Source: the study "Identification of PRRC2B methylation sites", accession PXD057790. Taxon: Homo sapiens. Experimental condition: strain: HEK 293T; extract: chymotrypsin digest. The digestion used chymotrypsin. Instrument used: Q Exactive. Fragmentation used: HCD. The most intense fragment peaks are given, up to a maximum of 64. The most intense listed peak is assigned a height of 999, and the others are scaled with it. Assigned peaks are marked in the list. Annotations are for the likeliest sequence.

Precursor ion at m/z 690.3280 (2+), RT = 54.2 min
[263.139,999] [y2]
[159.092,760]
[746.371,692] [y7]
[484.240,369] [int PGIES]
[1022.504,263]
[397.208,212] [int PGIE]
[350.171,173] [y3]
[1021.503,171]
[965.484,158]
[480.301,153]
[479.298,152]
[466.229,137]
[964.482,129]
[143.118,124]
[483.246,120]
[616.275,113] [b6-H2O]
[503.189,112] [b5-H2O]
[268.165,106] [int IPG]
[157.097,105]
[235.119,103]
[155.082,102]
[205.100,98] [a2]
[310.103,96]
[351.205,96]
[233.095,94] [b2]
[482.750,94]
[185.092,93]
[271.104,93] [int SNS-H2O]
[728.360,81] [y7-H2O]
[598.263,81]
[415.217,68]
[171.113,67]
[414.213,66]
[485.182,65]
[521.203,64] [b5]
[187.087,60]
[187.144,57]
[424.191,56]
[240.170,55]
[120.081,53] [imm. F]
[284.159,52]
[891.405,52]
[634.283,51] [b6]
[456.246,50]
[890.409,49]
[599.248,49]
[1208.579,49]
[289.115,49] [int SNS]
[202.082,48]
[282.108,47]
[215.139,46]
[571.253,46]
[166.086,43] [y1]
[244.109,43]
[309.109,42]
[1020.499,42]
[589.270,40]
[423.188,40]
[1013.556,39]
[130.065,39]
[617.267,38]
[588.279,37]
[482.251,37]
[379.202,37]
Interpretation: TMSNSIPGIESPF - 99%
Mods: none
Precursor error: -1.8 ppm
Intensity explained: 44%
Protein: X-ray repair cross-complementing protein 5 (XRCC5, P13010)